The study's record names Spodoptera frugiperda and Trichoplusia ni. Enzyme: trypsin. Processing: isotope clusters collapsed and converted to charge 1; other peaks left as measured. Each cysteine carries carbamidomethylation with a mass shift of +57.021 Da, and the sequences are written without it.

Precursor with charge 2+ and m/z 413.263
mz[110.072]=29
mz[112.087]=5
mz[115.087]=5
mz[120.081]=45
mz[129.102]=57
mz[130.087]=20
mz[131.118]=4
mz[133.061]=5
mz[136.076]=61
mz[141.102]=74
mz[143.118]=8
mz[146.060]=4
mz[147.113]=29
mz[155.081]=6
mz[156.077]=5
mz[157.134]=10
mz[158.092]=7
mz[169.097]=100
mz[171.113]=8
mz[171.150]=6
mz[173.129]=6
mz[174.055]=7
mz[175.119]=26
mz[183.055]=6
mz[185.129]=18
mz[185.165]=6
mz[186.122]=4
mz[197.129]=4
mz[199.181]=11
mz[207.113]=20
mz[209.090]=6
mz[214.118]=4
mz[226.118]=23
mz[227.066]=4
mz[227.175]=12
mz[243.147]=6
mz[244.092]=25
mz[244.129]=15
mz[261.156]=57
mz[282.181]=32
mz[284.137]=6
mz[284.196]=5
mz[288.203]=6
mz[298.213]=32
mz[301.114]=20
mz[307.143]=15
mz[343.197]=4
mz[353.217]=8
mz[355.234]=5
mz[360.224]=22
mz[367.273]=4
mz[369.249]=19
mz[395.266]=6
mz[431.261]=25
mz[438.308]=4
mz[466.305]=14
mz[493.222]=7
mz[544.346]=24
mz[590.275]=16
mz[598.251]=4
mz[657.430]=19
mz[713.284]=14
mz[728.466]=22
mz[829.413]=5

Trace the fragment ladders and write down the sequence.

With a charge of 2+, the precursor at m/z 413.263 amounts to 824.511 Da as a neutral molecule.

y ladder (C-terminus first), start = water + proton (19.018):
y1 147.113: +128.095 = K
y2 261.156: +114.043 = N
y3 360.224: +99.068 = V
y4 431.261: +71.037 = A
y5 544.346: +113.085 = L/I
y6 657.430: +113.084 = L/I
y7 728.466: +71.036 = A
Spacing between the final y ion and MH+: 97.05 = P

Starting from a proton (1.007), the b series reads from the N-terminus:
b2 169.097: +168.090 = a gap that fits A + P (order open)
b3 282.181: +113.084 = L/I
b4 395.266: +113.085 = L/I
b5 466.305: +71.039 = A
The last b ion falls 341.20 short of MH+ minus water, which corresponds to a gap (residues unknown)

The spectrum is assigned to PAILAVNK, calculated mass 824.512 Da. The masses do not tell L from I, so that choice is not read from the ladders.

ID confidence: 98%
Fragment ions: 169.10 (b2) | 141.10 (a2) | 129.10 (y1-H2O) | 261.16 (y2) | 298.21 (internal-AIL) | 282.18 (b3) | 147.11 (y1) | 431.26 (y4) | 544.35 (y5) | 360.22 (y3) | 728.47 (y7) | 130.09 (y1-NH3) | 657.43 (y6) | 369.25 (internal-AILA) | 185.13 (internal-AI) | 244.13 (y2-NH3) | 466.31 (b5) | 227.18 (internal-IL) | 199.18 (internal-IL-CO) | 157.13 (internal-AI-CO) | 143.12 (internal-AV-CO) | 171.11 (internal-AV) | 395.27 (b4) | 243.15 (y2-H2O) | 284.20 (internal-LAV) | 438.31 (a5) | 186.12 (internal-VN-CO) | 214.12 (internal-VN) | 367.27 (a4) | 343.20 (y3-NH3)